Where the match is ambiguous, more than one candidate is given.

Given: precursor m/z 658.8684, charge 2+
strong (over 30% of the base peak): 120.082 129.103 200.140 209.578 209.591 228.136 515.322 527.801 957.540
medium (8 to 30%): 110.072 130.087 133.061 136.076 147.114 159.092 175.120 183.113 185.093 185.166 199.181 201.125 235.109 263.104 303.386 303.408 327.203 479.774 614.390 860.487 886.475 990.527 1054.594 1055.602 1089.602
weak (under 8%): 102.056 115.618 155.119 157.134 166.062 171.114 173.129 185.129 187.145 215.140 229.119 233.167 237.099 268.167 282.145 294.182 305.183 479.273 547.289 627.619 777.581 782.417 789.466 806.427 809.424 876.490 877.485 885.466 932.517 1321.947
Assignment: NLVNFDVPIGTK
Confidence: very strong
Could also be: nothing close
Modifications: none | Elemental formula: C60H97N15O18 | Error: +6.6 ppm | Explained intensity: 36% | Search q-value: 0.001 | Neutral mass: 1315.722 Da | Residues the ladder does not order: N1-L2, F5-D6, P8-I9, G10-T11
Interpreted peaks: {"imm(F)": 120.082, "y1-18": 129.103, "y1-17": 130.087, "y1": 147.114, "a2": 200.140, "b2": 228.136, "internal PIG": 268.167, "y3": 305.183, "b3": 327.203, "y5": 515.322, "y6": 614.390, "y8": 876.490, "y9": 990.527, "y10": 1089.602}

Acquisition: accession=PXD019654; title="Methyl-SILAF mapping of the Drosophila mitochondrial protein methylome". Taxon: Drosophila melanogaster. The study maps mitochondrial protein methylation in Drosophila larvae using stable isotope labelling of amino acids in flies (methyl-SILAF) on holidic food. These runs appear to test whether folate species contribute methyl groups to proteins: larvae were fed heavy-labelled serine and total lysates were compared with a background run. Digest: trypsin. The spectra were recorded with HCD fragmentation.